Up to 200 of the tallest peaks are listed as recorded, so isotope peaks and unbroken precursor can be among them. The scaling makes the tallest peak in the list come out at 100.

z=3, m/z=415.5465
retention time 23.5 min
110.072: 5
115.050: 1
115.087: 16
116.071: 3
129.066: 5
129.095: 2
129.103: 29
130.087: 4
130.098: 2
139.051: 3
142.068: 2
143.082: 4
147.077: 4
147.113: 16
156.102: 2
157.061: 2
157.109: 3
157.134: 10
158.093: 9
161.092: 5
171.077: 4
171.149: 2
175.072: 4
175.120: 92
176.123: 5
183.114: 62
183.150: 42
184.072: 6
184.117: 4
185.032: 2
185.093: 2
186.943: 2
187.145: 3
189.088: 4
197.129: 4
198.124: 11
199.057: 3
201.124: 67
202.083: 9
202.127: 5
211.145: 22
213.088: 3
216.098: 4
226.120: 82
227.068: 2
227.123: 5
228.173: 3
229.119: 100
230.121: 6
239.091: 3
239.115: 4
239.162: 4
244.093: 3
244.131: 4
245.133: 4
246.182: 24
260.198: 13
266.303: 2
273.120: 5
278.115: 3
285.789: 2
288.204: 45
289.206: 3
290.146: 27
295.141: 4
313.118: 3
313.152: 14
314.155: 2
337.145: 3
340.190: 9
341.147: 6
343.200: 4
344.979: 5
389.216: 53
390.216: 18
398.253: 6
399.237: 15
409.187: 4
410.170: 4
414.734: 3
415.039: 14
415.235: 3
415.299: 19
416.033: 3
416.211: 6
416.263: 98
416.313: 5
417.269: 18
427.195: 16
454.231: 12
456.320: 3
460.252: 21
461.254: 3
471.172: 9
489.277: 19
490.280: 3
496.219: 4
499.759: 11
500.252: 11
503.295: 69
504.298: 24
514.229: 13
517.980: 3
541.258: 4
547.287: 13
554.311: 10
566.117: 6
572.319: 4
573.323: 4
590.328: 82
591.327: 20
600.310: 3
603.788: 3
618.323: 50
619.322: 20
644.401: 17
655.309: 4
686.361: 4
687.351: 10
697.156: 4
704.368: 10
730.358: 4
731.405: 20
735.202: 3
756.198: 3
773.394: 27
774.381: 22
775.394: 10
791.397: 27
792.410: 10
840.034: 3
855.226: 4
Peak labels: y1 at 175.12 | y2 at 288.20 | y4 at 503.30 | y5 at 590.33 | y6 at 704.37 | y7 at 791.40 | b2 at 229.12 | b4 at 454.23 | b6 at 655.31 | y1-H2O at 157.11 | y1-NH3 at 158.09 | y3-H2O at 398.25 | y3-NH3 at 399.24 | y5-H2O at 572.32 | y6-H2O at 686.36 | y6-NH3 at 687.35 | y7-H2O at 773.39 | y7-NH3 at 774.38 | y9-H2O++ at 499.76 | y9-NH3++ at 500.25 | a2 at 201.12 | SS-CO internal at 147.08 | SS-H2O internal at 157.06 | SS internal at 175.07 | SN-H2O internal at 184.07 | DP-CO internal at 185.09 | PQ-CO internal at 198.12 | SN internal at 202.08 | DP internal at 213.09 | QS internal at 216.10 | PQ internal at 226.12 | PQS-H2O internal at 295.14 | PQS internal at 313.15 | DPQ internal at 341.15 | PQSN internal at 427.20 | PQSNS internal at 514.23 | y1 M+1 at 176.12 | a2 M+1 at 202.13 | PQ internal M+1 at 227.12 | b2 M+1 at 230.12 | y2 M+1 at 289.21 | PQS internal M+1 at 314.16 | y4 M+1 at 504.30 | y5 M+1 at 591.33
Best match: IDPQSNSSQLR
Assignment confidence: 0.99
Close rivals: none found
Modified residues: none | Bonds covered: 7 of 10 | Source protein: Receptor-type tyrosine-protein phosphatase U (PTPRU, Q92729) | Position in protein: 1167-1177 | Organism: Homo sapiens

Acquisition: The sample material stems from Homo sapiens. Enzymatic digestion was performed using trypsin. Fragmentation used: HCD.